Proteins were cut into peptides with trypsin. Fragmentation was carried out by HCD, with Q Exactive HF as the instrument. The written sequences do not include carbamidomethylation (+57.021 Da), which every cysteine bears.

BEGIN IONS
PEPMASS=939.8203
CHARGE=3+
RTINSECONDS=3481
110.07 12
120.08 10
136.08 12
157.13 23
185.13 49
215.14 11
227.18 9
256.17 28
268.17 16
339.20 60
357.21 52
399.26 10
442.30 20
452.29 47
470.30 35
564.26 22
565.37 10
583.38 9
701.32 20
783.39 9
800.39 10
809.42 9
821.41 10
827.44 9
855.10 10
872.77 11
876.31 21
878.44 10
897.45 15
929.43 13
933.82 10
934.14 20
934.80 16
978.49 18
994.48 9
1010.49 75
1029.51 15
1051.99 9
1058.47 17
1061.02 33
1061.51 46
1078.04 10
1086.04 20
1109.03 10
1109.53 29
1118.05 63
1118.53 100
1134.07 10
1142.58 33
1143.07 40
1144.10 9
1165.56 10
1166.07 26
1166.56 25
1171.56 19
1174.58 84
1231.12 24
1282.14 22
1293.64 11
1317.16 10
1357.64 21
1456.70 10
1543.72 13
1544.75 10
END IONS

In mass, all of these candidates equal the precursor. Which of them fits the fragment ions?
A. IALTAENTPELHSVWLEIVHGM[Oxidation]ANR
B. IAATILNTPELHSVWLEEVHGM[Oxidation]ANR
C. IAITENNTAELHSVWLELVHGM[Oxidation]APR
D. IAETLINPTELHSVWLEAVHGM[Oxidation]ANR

Option B. Count of matched b and y ions: 8 for A, 21 for B, 4 for C and 5 for D.

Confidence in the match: 0.99
Explained peaks: 564.26: y5, 701.32: y6, 800.39: y7, 929.43: y8, 1058.47: y9, 1171.56: y10, 1357.64: y11, 1456.70: y12, 1543.72: y13, 897.45: y15 2+, 1010.49: y17 2+, 1061.02: y18 2+, 1118.05: y19 2+, 1174.58: y20 2+, 1231.12: y21 2+, 1317.16: y23 2+, 878.44: y23 3+, 185.13: b2, 256.17: b3, 357.21: b4, 470.30: b5, 583.38: b6, 994.48: y9-CH4SO, 1293.64: y11-CH4SO, 978.49: y17-CH4SO 2+, 1086.04: y19-CH4SO 2+, 1109.03: y19-H2O 2+, 1109.53: y19-NH3 2+, 1142.58: y20-CH4SO 2+, 1165.56: y20-H2O 2+, 1166.07: y20-NH3 2+, 339.20: b4-H2O, 452.29: b5-H2O, 565.37: b6-H2O, 157.13: a2, 442.30: a5, 933.82: prec-H2O 3+, 934.14: prec-NH3 3+, 215.14: int. TI, 227.18: int. IL, 399.26: int. ATIL, 110.07: immonium H